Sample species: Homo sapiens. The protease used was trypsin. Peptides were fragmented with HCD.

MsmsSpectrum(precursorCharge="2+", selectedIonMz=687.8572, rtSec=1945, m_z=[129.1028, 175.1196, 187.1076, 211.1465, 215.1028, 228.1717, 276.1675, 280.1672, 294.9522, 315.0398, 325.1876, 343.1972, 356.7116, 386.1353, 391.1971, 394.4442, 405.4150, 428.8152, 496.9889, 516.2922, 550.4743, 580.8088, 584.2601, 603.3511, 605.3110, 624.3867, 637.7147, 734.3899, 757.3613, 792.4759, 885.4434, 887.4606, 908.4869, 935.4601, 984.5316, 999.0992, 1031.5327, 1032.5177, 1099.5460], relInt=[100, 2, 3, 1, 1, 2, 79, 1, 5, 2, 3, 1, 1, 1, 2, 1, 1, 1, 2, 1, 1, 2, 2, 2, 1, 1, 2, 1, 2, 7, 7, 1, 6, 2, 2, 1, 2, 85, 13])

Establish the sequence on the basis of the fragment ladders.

The 2+ precursor ion, m/z 687.8572, has neutral mass 1373.700 Da.

y series (read from the C-terminus; start 19.018, water plus a proton):
y1 175.1196: +156.1018 = R
y2 276.1675: +101.0479 = T
y3 391.1971: +115.0296 = possibly D
y5 603.3511: +212.1540 = possibly L/I + V
y6 734.3899: +131.0388 = M
y8 935.4601: +201.0702 = possibly N + S
y9 1032.5177: +97.0576 = P
Mass difference, last y ion to MH+: 342.19 = possibly R + W

b ladder, starting at 1.007 for a proton, read from the N-terminus:
b2 215.1028: +214.0955 = possibly D + V
b3 343.1972: +128.0944 = K
b? 885.4434: +542.2462 = a gap, left open
b? 984.5316: +99.0882 = V
b? 1099.5460: +115.0144 = possibly D
From the end of the b ladder to the whole peptide (MH+, less water): 257.15 = possibly E + K, or R + T

b 885.4434 plus y 603.3511 differs from the neutral mass plus two protons by 113.08 = L/I

Together the steps give [214.0955 Da]KP[201.0702 Da]MLV[115.0144 Da]TR, with each open stretch written as its mass. Each L may be isoleucine.

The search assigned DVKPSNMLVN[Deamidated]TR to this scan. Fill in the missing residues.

214.0955: DV, 214.095 by calculation
201.0702: SN, 201.075 by calculation
115.0144: N[Deamidated], 115.027 by calculation
Its calculated mass is 1373.697 Da, and the precursor gives 1373.700.

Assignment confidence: very high
Peak annotations: {"y9+": 1032.52, "y2+": 276.17, "b10+": 1099.55, "b8+": 885.44, "b3-H2O+": 325.19, "a2+": 187.11, "y1+": 175.12, "y10++": 580.81, "b9+": 984.53, "internal-VK": 228.17, "y8+": 935.46, "y5+": 603.35, "y3+": 391.20, "b2+": 215.10, "y6+": 734.39, "b3+": 343.20}